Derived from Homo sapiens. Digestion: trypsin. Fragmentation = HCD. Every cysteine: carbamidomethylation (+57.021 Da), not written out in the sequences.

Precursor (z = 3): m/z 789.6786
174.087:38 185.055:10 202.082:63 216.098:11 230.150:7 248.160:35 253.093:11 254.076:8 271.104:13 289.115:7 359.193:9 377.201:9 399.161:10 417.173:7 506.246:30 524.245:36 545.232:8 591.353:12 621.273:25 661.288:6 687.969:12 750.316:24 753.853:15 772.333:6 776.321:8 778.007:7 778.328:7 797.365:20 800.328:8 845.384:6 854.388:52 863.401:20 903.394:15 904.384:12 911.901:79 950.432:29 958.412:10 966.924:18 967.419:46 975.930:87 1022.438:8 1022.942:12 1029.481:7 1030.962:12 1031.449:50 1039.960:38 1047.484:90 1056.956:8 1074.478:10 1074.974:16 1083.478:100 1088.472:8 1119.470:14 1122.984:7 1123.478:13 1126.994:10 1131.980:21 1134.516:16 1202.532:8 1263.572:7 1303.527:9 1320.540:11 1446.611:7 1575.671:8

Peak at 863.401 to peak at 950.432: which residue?
They sit 87.031 apart, and that matches serine (S) (residue mass 87.032).

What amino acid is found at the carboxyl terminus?
K (lysine).

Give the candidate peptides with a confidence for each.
{"NSSQQDNSSRESPSLEDEETK": "99%"}

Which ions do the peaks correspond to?
248.160 [y2]; 377.201 [y3]; 506.246 [y4]; 621.273 [y5]; 750.316 [y6]; 863.401 [y7]; 950.432 [y8]; 1047.484 [y9]; 524.245 [y9++]; 1134.516 [y10]; 753.853 [y13++]; 797.365 [y14++]; 854.388 [y15++]; 911.901 [y16++]; 975.930 [y17++]; 1039.960 [y18++]; 1083.478 [y19++]; 1126.994 [y20++]; 202.082 [b2]; 289.115 [b3]; 417.173 [b4]; 545.232 [b5]; 1320.540 [b12]; 230.150 [y2-H2O]; 359.193 [y3-H2O]; 845.384 [y7-H2O]; 1029.481 [y9-H2O]; 903.394 [y16-NH3++]; 966.924 [y17-H2O++]; 967.419 [y17-NH3++]; 1030.962 [y18-H2O++]; 1031.449 [y18-NH3++]; 1074.478 [y19-H2O++]; 185.055 [b2-NH3]; 271.104 [b3-H2O]; 399.161 [b4-H2O]; 1303.527 [b12-NH3]; 174.087 [a2]; 216.098 [int. SQ]; 1074.974 [y19-H2O++ isotope]

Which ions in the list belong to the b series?
b2, b3, b4, b5 and b12.